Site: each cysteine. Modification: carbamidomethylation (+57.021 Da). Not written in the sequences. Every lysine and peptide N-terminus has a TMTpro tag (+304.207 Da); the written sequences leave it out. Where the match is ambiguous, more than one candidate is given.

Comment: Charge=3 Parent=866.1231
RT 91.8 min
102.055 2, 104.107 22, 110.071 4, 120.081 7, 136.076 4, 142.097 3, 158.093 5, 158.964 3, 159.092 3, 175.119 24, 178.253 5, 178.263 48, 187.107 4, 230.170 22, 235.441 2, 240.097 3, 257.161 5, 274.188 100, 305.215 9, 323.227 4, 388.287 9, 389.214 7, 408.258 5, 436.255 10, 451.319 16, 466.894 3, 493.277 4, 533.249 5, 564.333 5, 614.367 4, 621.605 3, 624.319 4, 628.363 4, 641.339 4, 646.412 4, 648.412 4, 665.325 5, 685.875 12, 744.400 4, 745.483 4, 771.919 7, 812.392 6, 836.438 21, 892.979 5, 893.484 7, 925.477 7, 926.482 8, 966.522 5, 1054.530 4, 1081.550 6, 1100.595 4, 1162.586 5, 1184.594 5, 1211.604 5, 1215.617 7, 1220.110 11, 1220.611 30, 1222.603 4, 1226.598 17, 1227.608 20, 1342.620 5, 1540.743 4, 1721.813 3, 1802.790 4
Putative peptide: MGMKAQDTAELFFEDVR
Confidence: 99%
Modifications: only the fixed ones | Molecular formula: C102[13C]14H184N24[15N]4O34S2 | Explained intensity: 54% | Backbone bonds with an ion: 14 of 16 | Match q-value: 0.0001 | Species: Mus musculus
Fragment assignments:
102.055 2 "imm. E", 104.107 22 "n/a", 110.071 4 "n/a", 120.081 7 "imm. F", 136.076 4 "n/a", 142.097 3 "n/a", 158.093 5 "y1-NH3", 158.964 3 "n/a", 159.092 3 "n/a", 175.119 24 "y1", 178.253 5 "n/a", 178.263 48 "n/a", 187.107 4 "n/a", 230.170 22 "n/a", 235.441 2 "n/a", 240.097 3 "n/a", 257.161 5 "y2-NH3", 274.188 100 "y2", 305.215 9 "tag ion", 323.227 4 "n/a", 388.287 9 "n/a", 389.214 7 "y3", 408.258 5 "a1", 436.255 10 "b1", 451.319 16 "n/a", 466.894 3 "n/a", 493.277 4 "b2", 533.249 5 "n/a", 564.333 5 "b5 2+", 614.367 4 "n/a", 621.605 3 "n/a", 624.319 4 "b3", 628.363 4 "b6 2+", 641.339 4 "n/a", 646.412 4 "n/a", 648.412 4 "n/a", 665.325 5 "y5", 685.875 12 "b7 2+", 744.400 4 "n/a", 745.483 4 "n/a", 771.919 7 "b9 2+", 812.392 6 "y6", 836.438 21 "b10 2+", 892.979 5 "b11 2+", 893.484 7 "b11 2+ M+1", 925.477 7 "y7", 926.482 8 "y7 M+1", 966.522 5 "b12 2+", 1054.530 4 "y8", 1081.550 6 "n/a", 1100.595 4 "n/a", 1162.586 5 "n/a", 1184.594 5 "n/a", 1211.604 5 "b16 2+", 1215.617 7 "n/a", 1220.110 11 "n/a", 1220.611 30 "n/a", 1222.603 4 "n/a", 1226.598 17 "y10", 1227.608 20 "y10 M+1", 1342.620 5 "n/a", 1540.743 4 "y13", 1721.813 3 "n/a", 1802.790 4 "n/a"

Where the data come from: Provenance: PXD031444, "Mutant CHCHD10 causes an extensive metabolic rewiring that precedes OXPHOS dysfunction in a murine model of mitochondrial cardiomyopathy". The origin of the sample is Mus musculus. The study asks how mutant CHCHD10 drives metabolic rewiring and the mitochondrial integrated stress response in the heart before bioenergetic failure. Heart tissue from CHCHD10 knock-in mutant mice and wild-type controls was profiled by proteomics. Sample details: material: heart. The digesting enzyme was trypsin. Acquired on Orbitrap Fusion Lumos with HCD.